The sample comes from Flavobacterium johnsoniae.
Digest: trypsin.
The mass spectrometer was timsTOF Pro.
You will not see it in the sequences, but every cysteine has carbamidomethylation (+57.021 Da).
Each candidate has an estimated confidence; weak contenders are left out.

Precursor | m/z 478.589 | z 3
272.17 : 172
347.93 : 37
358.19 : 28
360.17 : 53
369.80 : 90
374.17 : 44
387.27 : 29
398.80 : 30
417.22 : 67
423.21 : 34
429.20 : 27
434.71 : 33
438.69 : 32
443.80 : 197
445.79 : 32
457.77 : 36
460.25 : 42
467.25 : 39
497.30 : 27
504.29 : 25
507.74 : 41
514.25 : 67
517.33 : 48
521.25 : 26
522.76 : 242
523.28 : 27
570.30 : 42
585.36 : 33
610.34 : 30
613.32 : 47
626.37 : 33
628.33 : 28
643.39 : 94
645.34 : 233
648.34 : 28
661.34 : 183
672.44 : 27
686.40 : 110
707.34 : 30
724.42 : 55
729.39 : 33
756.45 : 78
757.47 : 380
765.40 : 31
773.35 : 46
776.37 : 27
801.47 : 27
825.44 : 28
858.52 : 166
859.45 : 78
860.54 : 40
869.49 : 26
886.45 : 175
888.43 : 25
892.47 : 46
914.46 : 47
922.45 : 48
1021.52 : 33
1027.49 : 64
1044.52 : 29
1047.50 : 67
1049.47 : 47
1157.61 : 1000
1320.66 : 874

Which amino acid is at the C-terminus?
R, that is, arginine.

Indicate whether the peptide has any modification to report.
No reportable modification.

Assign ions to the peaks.
1157.61 [y9]; 1320.66 [y10]; 522.76 [y8(2+)]; 645.34 [y5]; 272.17 [y2]; 514.25 [y8-17(2+)]; 1027.49 [y8-17]; 374.17 [int PFE]; 570.30 [y9-18(2+)]; 1044.52 [y8]; 504.29 [b4]

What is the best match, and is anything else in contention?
{"IYLNERPFEPR": "99%"}